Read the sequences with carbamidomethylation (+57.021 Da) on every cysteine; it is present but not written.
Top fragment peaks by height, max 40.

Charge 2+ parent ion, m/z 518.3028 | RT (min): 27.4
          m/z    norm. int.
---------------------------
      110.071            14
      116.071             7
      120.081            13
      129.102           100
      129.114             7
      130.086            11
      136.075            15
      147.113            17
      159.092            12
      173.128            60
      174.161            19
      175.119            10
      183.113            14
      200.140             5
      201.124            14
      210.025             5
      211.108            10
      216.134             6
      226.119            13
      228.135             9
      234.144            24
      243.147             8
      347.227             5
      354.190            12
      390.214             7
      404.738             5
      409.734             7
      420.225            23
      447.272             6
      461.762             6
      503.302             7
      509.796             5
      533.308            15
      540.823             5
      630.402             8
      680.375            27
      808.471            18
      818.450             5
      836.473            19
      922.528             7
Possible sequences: {"LNKFIWSK": 0.99}
PTMs: none | Calculated mass: 1034.5913 Da | Error: -0.2 ppm | Share of listed intensity explained: 58% | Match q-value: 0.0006
Assigned peaks: y1 147.11, y2 234.14, y3 420.23, y4 533.31, y5 680.38, y6 808.47, y6++ 404.74, y7 922.53, y7++ 461.76, b2 228.14, b4 503.30, y1-H2O 129.10, y1-NH3 130.09, y2-H2O 216.13, b2-NH3 211.11, b4-H2O++ 243.15, a2 200.14, precursor-NH3++ 509.80, int. NKF 390.21, Imm-F 120.08, Imm-W 159.09

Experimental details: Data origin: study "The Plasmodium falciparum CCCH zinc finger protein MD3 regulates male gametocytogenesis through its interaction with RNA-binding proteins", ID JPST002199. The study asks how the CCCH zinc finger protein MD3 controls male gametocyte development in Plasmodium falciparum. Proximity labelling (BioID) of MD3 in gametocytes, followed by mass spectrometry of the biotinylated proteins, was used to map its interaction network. The proteins were cleaved with trypsin. MS/MS fragmentation: HCD.